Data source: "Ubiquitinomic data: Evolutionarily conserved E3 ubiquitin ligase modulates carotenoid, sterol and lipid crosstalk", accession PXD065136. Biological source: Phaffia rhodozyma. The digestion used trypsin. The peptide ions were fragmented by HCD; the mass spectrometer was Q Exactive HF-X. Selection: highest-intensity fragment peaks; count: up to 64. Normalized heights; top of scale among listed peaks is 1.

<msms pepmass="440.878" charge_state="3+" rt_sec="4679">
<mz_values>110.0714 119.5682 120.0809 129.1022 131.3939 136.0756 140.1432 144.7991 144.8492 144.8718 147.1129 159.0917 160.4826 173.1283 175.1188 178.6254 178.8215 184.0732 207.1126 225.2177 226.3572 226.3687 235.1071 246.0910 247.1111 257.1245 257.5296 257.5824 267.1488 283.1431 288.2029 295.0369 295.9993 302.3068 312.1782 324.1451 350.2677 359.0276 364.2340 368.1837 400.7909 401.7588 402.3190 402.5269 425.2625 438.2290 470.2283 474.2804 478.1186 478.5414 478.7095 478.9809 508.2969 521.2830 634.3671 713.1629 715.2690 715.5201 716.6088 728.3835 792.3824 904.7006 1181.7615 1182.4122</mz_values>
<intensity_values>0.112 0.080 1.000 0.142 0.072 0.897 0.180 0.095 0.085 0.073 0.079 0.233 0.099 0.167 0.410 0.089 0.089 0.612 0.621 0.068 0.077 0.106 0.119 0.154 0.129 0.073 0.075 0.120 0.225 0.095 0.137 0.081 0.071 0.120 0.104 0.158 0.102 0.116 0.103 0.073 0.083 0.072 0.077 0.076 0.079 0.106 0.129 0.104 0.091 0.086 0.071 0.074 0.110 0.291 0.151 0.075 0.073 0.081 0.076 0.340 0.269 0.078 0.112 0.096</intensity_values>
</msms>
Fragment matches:
| m/z | ion |
|---|---|
| 175.12 | y1 +R |
| 312.18 | y2 +H |
| 425.26 | y3 +I |
| 368.18 | y5(2+) +YM(ox) |
| 792.38 | y6 +G |
| 470.23 | y7(2+) +F |
| 235.11 | b2 +AY |
| 508.30 | y4-CH4SO |
| 728.38 | y6-CH4SO |
| 438.23 | y7-CH4SO(2+) |
| 207.11 | a2 |
| 110.07 | imm H |
| 120.08 | imm F |
| 136.08 | imm Y |
Sequences that fit: {"AYFFGYM(ox)IHR": "99%"}
PTMs: oxidation on M7
Molecular formula: C64H85N15O14S
Explained intensity: 43%
Bonds covered: 7 of 9
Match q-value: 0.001
Protein match: DNA-directed RNA polymerase subunit beta (A0A0F7SIJ8)
Position in protein: 393-402
Species: Phaffia rhodozyma